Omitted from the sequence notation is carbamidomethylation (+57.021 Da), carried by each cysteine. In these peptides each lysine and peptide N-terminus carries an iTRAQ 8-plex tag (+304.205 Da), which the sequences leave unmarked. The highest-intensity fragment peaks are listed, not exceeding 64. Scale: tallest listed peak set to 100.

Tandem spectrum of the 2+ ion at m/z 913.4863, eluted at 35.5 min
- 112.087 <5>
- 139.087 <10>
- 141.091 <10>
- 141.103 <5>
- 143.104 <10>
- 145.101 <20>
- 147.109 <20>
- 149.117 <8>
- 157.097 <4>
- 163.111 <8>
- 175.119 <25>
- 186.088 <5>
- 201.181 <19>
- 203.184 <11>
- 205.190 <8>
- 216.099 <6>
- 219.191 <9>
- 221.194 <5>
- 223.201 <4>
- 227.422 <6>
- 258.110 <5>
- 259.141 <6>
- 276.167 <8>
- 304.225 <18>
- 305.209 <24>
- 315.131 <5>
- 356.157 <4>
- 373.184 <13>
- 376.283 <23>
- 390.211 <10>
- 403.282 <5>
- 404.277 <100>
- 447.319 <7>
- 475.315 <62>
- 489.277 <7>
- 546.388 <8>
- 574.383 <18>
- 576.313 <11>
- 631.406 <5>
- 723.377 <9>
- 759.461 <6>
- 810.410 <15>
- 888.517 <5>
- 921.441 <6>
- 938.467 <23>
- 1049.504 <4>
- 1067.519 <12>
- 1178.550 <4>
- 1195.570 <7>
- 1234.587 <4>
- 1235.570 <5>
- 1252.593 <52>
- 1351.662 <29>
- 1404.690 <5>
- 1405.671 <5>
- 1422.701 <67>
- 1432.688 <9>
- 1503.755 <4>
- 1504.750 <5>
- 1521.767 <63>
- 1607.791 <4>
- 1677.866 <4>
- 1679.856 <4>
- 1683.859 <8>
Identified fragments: y(1) +R 175.119 | y(2) +T 276.167 | y(3) +N 390.211 | y(4) +V 489.277 | y(5) +S 576.313 | y(6) +F 723.377 | y(7) +S 810.410 | y(8) +Q 938.467 | y(9) +E 1067.519 | y(10) +Q 1195.570 | y(11) +G 1252.593 | y(12) +V 1351.662 | y(13) +A 1422.701 | b(1) +V 404.277 | b(2) +A 475.315 | b(3) +V 574.383 | b(4) +G 631.406 | b(5) +Q 759.461 | b(6) +E 888.517 | y(2)-NH3 259.141 | y(3)-NH3 373.184 | y(8)-NH3 921.441 | y(9)-H2O 1049.504 | y(10)-NH3 1178.550 | y(11)-H2O 1234.587 | y(11)-NH3 1235.570 | y(13)-H2O 1404.690 | y(13)-NH3 1405.671 | a(1) 376.283 | a(2) 447.319 | a(3) 546.388 | int VG 157.097 | int GQ 186.088 | int QS 216.099 | int QE 258.110 | int GQE 315.131 | imm(R-NH3) 112.087
Proposed peptide: VAVGQEQSFSVNTR (very high)
Formula: C71[13C]7H128N23[15N]O26 | Error: -3.1 ppm | Intensity explained: 66% | Backbone bonds with an ion: 13 of 13 | Neutral mass: 1824.958 Da | Residues the ladder does not order: none

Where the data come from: Derived from Capra hircus. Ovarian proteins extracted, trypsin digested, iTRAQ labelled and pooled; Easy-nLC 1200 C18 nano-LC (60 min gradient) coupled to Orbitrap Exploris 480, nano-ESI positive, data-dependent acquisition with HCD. Enzyme used for proteolysis: trypsin.